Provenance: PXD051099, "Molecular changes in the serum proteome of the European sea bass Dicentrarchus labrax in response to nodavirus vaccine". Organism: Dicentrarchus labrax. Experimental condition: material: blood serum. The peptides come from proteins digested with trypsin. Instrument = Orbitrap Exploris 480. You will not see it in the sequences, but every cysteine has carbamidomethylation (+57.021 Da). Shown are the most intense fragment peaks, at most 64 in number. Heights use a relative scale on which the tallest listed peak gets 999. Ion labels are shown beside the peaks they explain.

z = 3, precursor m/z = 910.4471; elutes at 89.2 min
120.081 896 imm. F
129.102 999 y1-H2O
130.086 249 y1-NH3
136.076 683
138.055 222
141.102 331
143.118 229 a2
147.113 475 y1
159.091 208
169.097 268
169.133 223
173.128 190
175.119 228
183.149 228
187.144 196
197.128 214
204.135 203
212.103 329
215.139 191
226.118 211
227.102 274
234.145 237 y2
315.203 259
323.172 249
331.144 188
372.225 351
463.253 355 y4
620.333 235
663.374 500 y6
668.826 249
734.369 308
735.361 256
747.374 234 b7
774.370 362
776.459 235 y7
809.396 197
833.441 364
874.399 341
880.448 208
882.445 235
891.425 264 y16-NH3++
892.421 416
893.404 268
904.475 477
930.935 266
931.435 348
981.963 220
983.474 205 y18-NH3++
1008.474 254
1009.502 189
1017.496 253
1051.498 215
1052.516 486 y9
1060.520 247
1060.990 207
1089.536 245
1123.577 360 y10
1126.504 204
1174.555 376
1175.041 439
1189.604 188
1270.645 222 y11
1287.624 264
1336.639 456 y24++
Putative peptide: GITM(+15.99)VQTPSTLGEQFAEM(+15.99)ISLTQSK 0.90
Formula: C116H193N29O42S2
Precursor mass error: -3.8 ppm
Intensity explained: 33%
Bond coverage: 10 of 24
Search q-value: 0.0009
Source protein: Inter-alpha-trypsin inhibitor heavy chain 2 (itih2, A0A8C4NZU9)
Protein positions: 227-251
Protein's organism: Dicentrarchus labrax
Residues whose order the peaks leave open: I2-T7, P8-Q14, E17-M18, S20-L21, T22-Q23